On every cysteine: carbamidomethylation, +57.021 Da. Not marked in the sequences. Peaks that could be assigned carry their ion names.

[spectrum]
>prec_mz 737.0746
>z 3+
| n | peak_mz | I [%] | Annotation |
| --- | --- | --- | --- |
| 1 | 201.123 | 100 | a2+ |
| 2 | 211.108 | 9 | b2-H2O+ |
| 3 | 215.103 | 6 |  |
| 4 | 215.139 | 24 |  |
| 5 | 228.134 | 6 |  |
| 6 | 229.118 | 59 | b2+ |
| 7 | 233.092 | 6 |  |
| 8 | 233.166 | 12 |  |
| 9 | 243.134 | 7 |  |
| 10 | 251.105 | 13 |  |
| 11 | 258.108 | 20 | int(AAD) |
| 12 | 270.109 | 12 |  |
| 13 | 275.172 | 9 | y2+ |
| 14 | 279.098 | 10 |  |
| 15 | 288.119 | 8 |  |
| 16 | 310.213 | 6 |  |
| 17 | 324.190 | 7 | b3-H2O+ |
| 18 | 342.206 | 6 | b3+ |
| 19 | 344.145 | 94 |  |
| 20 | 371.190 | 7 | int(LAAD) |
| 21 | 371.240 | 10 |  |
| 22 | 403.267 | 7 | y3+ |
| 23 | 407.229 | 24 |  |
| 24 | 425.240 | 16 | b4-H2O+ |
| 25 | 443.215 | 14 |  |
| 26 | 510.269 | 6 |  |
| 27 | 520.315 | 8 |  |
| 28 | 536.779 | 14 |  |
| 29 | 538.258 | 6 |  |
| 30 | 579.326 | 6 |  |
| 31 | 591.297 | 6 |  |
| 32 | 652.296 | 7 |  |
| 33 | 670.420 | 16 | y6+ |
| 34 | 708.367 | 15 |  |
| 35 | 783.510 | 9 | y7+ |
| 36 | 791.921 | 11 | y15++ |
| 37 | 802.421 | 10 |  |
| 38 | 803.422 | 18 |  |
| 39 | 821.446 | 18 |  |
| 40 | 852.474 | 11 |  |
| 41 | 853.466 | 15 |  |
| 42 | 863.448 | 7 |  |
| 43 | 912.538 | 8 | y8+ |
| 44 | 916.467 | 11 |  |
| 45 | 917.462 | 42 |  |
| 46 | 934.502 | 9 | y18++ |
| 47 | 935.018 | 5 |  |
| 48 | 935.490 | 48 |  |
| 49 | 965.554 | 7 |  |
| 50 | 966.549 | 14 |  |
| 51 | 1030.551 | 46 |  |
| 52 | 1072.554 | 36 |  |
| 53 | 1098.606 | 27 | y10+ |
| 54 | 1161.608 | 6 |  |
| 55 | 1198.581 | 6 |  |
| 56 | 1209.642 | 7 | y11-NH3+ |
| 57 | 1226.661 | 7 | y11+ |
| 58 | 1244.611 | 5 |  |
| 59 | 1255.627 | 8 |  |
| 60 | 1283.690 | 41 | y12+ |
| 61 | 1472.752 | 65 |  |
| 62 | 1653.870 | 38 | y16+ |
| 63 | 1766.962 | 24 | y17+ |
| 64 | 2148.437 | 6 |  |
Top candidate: EVITLAADLGQGEELGPIKQK (near certain, 99%)
PTMs: none | Elemental formula: C97H165N25O33 | Theoretical neutral mass: 2208.2002 Da | Mass error: +0.8 ppm | Share of listed intensity explained: 38% | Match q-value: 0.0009 | Observed mass: 2208.202 Da

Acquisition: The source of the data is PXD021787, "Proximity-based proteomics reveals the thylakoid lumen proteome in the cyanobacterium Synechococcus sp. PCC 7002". Organisms in this study: Synechococcus sp. and Picosynechococcus sp. PCC 7002. Recorded for this sample: strain: PCC 7002; material: cells; medium: A+ medium, 37 °C, continuous light; treatment: biotin-phenol 2.5 mM 30 min then H2O2 10 mM 1 min (APEX2 labelling); extract: streptavidin enrichment of biotinylated proteins, on-bead trypsin digest. The digestion used trypsin. Instrument | Q Exactive HF-X. The software merged each recognised isotope cluster into one peak at charge 1.